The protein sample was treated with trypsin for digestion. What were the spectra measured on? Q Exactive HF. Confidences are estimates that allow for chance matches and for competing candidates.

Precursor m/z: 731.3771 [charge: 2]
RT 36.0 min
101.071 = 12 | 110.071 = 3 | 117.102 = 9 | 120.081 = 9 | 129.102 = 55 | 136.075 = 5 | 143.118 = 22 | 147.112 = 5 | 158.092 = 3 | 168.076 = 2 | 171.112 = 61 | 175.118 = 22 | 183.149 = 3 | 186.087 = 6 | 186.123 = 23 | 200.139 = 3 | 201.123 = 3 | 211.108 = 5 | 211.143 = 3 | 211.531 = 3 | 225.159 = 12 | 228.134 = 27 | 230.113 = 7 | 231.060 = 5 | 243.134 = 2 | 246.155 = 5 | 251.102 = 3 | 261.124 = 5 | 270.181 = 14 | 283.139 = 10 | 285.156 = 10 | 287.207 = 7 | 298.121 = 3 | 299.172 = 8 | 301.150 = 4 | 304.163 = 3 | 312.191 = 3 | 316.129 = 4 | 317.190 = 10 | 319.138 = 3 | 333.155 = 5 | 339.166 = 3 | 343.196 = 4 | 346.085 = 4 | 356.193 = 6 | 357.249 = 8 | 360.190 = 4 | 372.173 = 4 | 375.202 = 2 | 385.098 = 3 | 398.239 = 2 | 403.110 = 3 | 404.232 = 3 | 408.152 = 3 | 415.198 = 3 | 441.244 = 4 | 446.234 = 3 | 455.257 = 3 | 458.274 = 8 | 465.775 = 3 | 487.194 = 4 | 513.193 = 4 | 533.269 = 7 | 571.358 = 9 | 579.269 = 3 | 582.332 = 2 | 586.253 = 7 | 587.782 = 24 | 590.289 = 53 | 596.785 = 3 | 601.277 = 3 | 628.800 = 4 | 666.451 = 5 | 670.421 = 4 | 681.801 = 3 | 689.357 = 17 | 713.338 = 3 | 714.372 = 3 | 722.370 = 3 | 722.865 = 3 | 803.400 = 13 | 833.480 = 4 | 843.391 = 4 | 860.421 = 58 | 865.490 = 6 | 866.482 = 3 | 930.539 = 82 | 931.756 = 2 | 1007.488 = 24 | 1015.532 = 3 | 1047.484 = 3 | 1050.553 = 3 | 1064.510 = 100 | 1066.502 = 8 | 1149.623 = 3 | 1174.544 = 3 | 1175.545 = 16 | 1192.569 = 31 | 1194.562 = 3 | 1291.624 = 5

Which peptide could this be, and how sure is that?
VAVQGFGNVGSEAAR (almost certain)

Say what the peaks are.
1064.510 → y11
171.112 → b2
860.421 → y9
590.289 → y6
1192.569 → y12
228.134 → internal VQ
587.782 → y12-18^2
1007.488 → y10
143.118 → a2
175.118 → y1
689.357 → y7
1175.545 → y12-17
270.181 → b3
803.400 → y8
101.071 → immonium Q
285.156 → internal VQG
317.190 → y3
120.081 → immonium F
299.172 → internal AVQ
533.269 → y5
186.087 → internal QG
356.193 → internal AVQG
333.155 → internal QGF
246.155 → y2
843.391 → y9-17
446.234 → y4
596.785 → y12^2
455.257 → b5
1047.484 → y11-17
319.138 → internal FGN
200.139 → internal VQ-28
158.092 → y1-17
722.865 → parent-17^2
722.370 → parent-18^2
398.239 → b4

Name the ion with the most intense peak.
That's y11 at m/z 1064.510, in other words the last 11 residues (GFGNVGSEAAR), charge 1+.

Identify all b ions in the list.
b2, b3, b4 and b5.